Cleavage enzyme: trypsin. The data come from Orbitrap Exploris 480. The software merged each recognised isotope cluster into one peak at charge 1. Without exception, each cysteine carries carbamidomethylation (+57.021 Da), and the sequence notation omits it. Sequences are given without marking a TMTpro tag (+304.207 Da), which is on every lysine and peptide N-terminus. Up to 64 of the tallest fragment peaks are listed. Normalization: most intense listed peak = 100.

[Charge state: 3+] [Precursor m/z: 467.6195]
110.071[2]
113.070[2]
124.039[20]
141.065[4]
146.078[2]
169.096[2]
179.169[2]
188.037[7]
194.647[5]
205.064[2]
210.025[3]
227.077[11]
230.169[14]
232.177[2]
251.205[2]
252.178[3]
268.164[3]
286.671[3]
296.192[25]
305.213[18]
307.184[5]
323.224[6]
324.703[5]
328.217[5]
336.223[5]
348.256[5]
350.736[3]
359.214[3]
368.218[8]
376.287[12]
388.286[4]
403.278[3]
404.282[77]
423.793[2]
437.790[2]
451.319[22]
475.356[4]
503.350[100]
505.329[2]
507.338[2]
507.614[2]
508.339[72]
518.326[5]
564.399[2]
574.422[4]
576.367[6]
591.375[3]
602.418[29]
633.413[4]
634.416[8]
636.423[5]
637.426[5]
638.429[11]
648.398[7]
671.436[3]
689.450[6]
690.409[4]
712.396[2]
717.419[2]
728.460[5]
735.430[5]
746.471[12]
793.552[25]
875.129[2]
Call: VVVSGM[Oxidation]GK [confident, 99%]
Formula: C49[13C]14H111N11[15N]4O17S
Precursor mass error: +0.9 ppm
Explained intensity: 60%
Bonds covered: 7 of 7
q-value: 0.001
Order not shown by the fragments: none
Peak labels: y1 (451.319), y2 (508.339), y4 (712.396), b1 (404.282), b2 (503.350), b3 (602.418), b4 (689.450), b5 (746.471), y3-CH4SO (591.375), y4-CH4SO (648.398), y5-CH4SO (735.430), b4-H2O (671.436), b5-H2O (728.460), a1 (376.287), a2 (475.356), a3 (574.422), int(GM[Oxidation]) (205.064), intact tag (305.213)